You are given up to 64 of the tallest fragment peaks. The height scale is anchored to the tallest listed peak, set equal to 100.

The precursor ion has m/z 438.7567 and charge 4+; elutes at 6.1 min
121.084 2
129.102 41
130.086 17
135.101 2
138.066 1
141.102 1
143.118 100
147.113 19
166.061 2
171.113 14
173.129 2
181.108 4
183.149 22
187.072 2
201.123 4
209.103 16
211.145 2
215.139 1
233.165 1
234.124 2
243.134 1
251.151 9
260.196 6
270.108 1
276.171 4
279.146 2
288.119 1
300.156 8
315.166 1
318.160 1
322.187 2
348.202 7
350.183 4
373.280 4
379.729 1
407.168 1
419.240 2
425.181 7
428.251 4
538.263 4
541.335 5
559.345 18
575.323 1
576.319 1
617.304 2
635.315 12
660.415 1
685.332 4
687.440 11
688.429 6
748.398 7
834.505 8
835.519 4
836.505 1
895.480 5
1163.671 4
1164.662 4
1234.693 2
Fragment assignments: y1 = 147.113 | y2 = 260.196 | y3 = 373.280 | y5 = 559.345 | y6 = 687.440 | y7 = 834.505 | y10 = 1163.671 | y11 = 1234.693 | b2 = 171.113 | y1-H2O = 129.102 | y1-NH3 = 130.086 | y5-H2O = 541.335 | a2 = 143.118 | int. HA-CO = 181.108 | int. LP-CO = 183.149 | int. GE = 187.072 | int. HA = 209.103 | int. LP = 211.145 | int. EL-CO = 215.139 | int. EL = 243.134 | int. LH = 251.151 | int. ATD-H2O = 270.108 | int. FK = 276.171 | int. ATD = 288.119 | int. GEL = 300.156 | int. KGE = 315.166 | int. LHA = 322.187 | int. PLH = 348.202 | int. PLHA = 419.240 | int. HATD = 425.181 | int. KGEL = 428.251 | int. PLHATD = 635.315 | y7 M+1 = 835.519 | y10 M+1 = 1164.662
Call: GLPLHATDIFKGELLK
Reliability: 99%
Elemental formula: C82H134N20O22
Monoisotopic mass: 1750.9982 Da
Precursor mass error: -0.3 ppm
Matched intensity: 86%
Bonds covered: 9 of 15
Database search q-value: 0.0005
Protein match: DUF262 domain-containing protein (HGK51_07450, A0ABD7CDZ7)
Position in protein: 228-243
Taxon: Helicobacter pylori
Measured neutral mass: 1750.998 Da

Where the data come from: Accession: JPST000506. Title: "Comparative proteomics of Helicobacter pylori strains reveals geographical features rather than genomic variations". Digestion was done with trypsin.